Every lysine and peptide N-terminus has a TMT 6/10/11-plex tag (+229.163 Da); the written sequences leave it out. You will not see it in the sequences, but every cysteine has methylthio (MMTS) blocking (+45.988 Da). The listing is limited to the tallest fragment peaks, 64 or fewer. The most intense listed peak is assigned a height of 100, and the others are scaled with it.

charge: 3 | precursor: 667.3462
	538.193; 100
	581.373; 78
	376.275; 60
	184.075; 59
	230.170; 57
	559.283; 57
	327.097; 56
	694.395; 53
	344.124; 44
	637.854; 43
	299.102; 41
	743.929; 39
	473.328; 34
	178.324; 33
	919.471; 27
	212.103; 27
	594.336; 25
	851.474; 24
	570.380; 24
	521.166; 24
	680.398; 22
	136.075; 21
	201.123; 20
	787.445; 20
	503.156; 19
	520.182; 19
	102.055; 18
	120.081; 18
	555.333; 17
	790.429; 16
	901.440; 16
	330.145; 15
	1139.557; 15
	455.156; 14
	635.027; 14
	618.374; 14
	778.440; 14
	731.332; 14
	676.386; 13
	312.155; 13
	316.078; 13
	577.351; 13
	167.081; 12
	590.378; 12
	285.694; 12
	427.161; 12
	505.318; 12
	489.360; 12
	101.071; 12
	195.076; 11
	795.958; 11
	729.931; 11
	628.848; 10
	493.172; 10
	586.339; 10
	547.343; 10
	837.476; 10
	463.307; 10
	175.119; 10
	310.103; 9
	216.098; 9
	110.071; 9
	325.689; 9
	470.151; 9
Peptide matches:
1) QLDEKDSLVSQLS(ph): 0.80
2) QLDEKDSLVS(ph)QLS: 0.20
Species: Mus musculus
Measured neutral mass: 1999.017 Da
Ions assigned for the leading candidate:
mz,ion
101.071,imm(Q)
102.055,imm(E)
201.123,y2-H3PO4
230.170,whole tag
299.102,y2
427.161,y3
586.339,b3
594.336,b6 2+
628.848,b7-H2O 2+
637.854,b7 2+
694.395,b8 2+
743.929,b9 2+
778.440,b10-H2O 2+
787.445,b10 2+
851.474,b11 2+

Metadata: The sample was taken from Mus musculus. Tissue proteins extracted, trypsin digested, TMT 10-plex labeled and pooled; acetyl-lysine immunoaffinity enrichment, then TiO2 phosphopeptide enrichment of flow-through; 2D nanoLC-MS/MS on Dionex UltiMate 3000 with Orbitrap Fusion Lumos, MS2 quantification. For digestion, trypsin was used. The spectra were recorded on Orbitrap Fusion Lumos.